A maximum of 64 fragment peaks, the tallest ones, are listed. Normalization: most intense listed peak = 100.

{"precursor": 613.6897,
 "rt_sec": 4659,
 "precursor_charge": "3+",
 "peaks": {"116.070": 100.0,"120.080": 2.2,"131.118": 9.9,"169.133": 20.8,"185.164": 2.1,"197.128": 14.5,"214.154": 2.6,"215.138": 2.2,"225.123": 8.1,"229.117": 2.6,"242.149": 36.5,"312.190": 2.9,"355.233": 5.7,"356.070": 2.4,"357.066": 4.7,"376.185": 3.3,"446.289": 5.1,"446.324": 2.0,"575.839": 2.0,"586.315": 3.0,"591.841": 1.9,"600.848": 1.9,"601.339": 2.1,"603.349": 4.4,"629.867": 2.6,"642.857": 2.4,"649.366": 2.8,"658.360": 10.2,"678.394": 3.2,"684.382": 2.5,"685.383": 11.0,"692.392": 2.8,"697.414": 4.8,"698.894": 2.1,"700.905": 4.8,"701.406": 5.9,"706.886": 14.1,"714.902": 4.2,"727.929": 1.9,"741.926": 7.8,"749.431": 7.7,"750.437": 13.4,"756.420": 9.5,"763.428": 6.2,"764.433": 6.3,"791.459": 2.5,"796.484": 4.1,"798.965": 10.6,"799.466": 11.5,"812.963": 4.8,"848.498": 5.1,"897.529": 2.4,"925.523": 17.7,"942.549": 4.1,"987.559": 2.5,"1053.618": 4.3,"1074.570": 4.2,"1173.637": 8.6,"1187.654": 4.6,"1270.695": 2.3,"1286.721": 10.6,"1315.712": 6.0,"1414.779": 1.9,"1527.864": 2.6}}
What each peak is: 116.070 (y1 +P), 215.138 (y2 +V), 312.190 (y3 +P), 242.149 (b2 +LQ), 355.233 (b3 +I), 697.414 (b5 +WR), 796.484 (b6 +V), 925.523 (b7 +E), 1053.618 (b8 +K), 600.848 (b9^2 +F), 1315.712 (b10 +D), 658.360 (b10^2), 714.902 (b11^2 +L), 1527.864 (b12 +V), 764.433 (b12^2), 812.963 (b13^2 +P), 197.128 (y2-H2O), 225.123 (b2-NH3), 591.841 (b9-H2O^2), 214.154 (a2), 897.529 (a7), 229.117 (int VE), 376.185 (int FDL), 120.080 (F immonium)
Proposed peptide: LQIWRVEKFDLVPVP
ID confidence: confident
Competing matches: none in contention
Modifications: none | Chemical formula: C89H139N21O21 | Calculated mass: 1838.0454 Da | Precursor mass error: +1.0 ppm | Precursor neutral mass: 1838.047 Da | Residues the ladder does not order: L1-Q2, W4-R5

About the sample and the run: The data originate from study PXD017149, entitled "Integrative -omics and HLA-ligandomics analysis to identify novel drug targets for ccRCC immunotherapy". Sample origin: Homo sapiens. Recorded for this sample: material: tumor tissue; clinical group: clear cell renal cell carcinoma; extract: HLA class II peptides (Tü39 and L243 immunoprecipitation). Prep note: protease digestion skipped. Run on LTQ Orbitrap, fragmented with HCD.